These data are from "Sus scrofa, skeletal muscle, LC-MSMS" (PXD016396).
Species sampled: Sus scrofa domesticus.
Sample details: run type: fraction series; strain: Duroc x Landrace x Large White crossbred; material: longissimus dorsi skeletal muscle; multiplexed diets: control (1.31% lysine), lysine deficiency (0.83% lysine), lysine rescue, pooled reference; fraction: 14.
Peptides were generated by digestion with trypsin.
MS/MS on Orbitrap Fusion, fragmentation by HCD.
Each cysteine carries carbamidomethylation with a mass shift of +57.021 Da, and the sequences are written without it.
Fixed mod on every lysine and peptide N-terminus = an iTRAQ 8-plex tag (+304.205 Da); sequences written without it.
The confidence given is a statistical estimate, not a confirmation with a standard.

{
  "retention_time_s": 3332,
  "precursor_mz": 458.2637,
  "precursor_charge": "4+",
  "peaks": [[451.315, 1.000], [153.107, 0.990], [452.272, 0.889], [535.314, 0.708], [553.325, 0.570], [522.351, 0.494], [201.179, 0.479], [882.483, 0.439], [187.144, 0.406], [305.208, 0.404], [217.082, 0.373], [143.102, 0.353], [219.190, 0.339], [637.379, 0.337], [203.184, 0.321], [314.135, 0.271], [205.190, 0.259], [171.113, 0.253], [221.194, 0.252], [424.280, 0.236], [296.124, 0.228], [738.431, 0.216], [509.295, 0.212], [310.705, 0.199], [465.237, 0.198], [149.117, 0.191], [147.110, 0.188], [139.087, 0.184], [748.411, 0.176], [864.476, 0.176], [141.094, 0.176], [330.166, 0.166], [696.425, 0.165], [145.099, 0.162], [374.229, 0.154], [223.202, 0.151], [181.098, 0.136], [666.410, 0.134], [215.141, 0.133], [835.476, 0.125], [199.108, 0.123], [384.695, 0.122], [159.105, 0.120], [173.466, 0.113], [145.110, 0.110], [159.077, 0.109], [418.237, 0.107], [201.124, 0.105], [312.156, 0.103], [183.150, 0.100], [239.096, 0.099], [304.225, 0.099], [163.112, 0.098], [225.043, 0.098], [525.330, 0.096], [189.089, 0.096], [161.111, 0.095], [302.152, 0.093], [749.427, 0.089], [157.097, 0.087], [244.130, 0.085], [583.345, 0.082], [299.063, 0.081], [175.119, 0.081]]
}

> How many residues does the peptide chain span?
11 amino acid residues.

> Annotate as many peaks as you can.
451.315 y1+ +K | 522.351 y2+ +A | 637.379 y3+ +D | 738.431 y4+ +T | 835.476 y5+ +P | 418.237 y5++ | 452.272 b1+ +F | 553.325 b2+ +T | 666.410 b3+ +I | 882.483 b5+ +TD | 535.314 b2-H2O+ | 864.476 b5-H2O+ | 424.280 a1+ | 525.330 a2+ | 296.124 int PTD-H2O | 312.156 int ITD-H2O | 314.135 int PTD | 330.166 int ITD | 305.208 whole tag

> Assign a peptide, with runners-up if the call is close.
FTITDLPTDAK
Posterior probability: 99%

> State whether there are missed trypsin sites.
None present.

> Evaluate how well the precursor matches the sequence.
Calculation gives m/z 458.2672, hence an error of -7.6 ppm.

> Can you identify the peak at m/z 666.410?
The ion at m/z 666.410 is b3+, corresponding to the first 3 residues (FTI), charge 1+.

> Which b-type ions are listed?
b1, b2, b3 and b5.